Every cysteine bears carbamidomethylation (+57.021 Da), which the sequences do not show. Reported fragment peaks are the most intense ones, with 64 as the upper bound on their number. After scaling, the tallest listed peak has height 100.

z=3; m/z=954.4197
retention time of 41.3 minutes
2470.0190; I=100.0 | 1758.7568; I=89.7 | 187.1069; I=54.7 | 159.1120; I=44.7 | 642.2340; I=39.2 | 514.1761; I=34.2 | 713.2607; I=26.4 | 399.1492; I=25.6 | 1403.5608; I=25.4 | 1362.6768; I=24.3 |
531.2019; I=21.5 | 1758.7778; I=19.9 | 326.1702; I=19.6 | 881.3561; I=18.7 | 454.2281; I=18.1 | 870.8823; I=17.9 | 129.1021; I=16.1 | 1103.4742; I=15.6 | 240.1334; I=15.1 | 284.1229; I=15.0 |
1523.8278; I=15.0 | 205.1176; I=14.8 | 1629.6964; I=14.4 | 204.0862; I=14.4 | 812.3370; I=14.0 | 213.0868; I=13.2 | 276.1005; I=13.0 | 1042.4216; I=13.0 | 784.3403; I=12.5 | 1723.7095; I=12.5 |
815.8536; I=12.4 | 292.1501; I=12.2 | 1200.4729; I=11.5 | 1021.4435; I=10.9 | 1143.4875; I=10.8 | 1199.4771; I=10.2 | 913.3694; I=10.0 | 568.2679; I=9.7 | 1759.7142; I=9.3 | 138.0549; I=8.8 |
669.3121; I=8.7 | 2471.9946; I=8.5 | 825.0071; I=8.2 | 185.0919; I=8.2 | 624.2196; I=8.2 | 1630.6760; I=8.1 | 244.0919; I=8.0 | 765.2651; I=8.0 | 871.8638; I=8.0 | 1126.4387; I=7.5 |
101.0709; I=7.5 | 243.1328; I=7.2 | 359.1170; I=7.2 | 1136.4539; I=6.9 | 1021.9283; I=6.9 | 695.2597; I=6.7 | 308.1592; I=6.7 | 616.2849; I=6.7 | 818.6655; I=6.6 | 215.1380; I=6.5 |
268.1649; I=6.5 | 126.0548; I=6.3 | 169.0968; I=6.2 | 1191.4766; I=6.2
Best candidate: ISYFGCMAQMFFFAGFATSECYLI (prob. 60%)
Precursor neutral mass: 2860.237 Da
Matched peaks: 1758.76 (b15) | 784.34 (y6) | 568.27 (b5) | 1630.68 (b13) | 101.07 (Q immonium)

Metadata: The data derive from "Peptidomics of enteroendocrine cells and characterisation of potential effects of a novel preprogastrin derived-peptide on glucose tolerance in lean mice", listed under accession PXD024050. The sample under study is from Mus musculus. The samples were not digested with a protease. For these measurements the instrument was Q Exactive.